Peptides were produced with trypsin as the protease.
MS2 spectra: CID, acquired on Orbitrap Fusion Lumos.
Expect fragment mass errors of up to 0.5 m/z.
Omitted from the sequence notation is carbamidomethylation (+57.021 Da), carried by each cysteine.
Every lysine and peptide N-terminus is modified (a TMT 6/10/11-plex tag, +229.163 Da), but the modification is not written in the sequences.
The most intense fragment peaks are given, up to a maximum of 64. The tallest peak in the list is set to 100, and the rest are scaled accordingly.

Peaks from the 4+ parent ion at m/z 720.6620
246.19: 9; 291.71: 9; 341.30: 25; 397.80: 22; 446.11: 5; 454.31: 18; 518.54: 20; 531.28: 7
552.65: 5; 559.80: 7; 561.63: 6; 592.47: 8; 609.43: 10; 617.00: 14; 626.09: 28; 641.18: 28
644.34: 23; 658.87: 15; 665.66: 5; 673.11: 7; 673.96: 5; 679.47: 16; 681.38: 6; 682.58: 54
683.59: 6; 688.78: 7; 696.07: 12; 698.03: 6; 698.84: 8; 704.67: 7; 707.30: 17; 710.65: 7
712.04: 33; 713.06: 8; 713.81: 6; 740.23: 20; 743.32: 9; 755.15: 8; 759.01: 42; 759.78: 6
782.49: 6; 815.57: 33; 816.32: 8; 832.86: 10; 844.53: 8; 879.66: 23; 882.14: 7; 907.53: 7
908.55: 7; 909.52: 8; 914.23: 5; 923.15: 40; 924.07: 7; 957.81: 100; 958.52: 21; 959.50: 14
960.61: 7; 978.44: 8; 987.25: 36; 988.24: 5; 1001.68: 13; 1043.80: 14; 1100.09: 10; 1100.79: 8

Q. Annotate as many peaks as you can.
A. 531.28 = y4, 644.34 = y5 +I, 743.32 = y6 +V, 844.53 = y7 +T, 759.01 = y11^2, 815.57 = y12^2 +L, 879.66 = y13^2 +Q, 923.15 = y14^2 +S, 987.25 = y15^2 +Q, 1043.80 = y16^2 +L, 696.07 = y16^3, 1100.09 = y17^2 +L, 291.71 = b3^2 +SHQ, 681.38 = b4 +V, 341.30 = b4^2, 397.80 = b5^2 +L, 907.53 = b6 +L, 518.54 = b7^2 +Q, 626.09 = b9^2 +SQ, 682.58 = b10^2 +L, 782.49 = b12^2 +AE, 641.18 = b13^3 +K, 679.47 = b14^3 +D, 454.31 = b2 or b6^2

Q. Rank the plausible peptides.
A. SHQVLLQSQLAEKDTVIENLR - 99%

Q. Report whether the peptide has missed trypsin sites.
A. 1 left uncut: after K13.

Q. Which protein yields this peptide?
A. General vesicular transport factor p115 (Uso1, P41542), residues 744 to 764.

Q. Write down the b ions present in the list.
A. b3, b4, b5, b6, b7, b9, b10, b12, b13 and b14.

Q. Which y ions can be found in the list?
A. y4, y5, y6, y7, y11, y12, y13, y14, y15, y16 and y17.